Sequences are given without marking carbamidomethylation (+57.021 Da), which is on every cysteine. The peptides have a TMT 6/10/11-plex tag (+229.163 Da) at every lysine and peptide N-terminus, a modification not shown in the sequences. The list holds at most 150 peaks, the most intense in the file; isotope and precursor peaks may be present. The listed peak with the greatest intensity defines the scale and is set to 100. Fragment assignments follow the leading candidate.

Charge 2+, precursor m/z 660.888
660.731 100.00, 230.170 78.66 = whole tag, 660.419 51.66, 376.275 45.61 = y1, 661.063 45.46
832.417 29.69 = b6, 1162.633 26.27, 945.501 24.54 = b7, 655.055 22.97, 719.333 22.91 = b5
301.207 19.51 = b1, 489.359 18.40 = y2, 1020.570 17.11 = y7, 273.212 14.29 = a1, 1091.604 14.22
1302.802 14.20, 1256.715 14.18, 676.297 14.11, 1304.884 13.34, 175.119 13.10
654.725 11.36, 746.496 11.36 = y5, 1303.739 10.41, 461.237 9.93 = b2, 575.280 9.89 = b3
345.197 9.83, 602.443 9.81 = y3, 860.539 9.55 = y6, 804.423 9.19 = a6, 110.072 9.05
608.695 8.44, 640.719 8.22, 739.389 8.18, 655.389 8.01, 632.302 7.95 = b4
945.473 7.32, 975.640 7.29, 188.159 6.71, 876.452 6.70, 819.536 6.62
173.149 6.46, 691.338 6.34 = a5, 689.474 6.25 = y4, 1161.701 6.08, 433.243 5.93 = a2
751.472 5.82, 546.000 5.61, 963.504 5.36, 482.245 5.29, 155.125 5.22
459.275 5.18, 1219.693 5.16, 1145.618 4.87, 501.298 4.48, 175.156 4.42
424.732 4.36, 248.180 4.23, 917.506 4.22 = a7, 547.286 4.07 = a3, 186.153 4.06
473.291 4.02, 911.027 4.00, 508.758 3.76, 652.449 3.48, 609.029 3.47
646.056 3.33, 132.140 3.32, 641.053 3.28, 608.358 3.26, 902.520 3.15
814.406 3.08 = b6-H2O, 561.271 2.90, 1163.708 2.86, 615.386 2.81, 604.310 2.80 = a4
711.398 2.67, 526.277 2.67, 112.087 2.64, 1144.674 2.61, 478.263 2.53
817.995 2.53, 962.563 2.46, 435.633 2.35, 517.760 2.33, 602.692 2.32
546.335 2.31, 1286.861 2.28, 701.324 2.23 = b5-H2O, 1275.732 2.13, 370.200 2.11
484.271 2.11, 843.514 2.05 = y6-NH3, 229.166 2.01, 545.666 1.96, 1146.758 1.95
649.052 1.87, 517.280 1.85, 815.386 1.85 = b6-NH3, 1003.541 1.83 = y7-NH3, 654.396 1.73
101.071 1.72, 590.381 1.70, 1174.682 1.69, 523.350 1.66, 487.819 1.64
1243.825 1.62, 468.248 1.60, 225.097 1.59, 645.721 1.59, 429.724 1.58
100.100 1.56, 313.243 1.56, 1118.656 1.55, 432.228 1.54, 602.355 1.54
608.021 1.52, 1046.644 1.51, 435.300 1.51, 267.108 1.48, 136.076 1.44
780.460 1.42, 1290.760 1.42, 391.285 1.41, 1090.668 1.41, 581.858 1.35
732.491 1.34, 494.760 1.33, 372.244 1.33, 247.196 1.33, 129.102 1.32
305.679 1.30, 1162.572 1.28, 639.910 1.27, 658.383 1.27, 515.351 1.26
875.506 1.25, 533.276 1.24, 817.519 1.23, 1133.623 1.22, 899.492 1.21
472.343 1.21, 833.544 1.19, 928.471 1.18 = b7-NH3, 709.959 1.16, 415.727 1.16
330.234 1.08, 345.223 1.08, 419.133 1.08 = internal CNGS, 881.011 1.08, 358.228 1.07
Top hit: ACNGSLIK
ID confidence: 99%
Not ruled out: none found
Molecular formula: C51[13C]8H103N13[15N]2O16S
Intensity explained: 36%
Bonds covered: 7 of 7
Neutral mass: 1319.761 Da
Residues the ladder does not order: none

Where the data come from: organism=Staphylococcus aureus. Sample details: tmt mix: ticagrelor doses and temperatures (2D thermal proteome profiling). The proteins underwent trypsin digestion. Spectra from Q Exactive.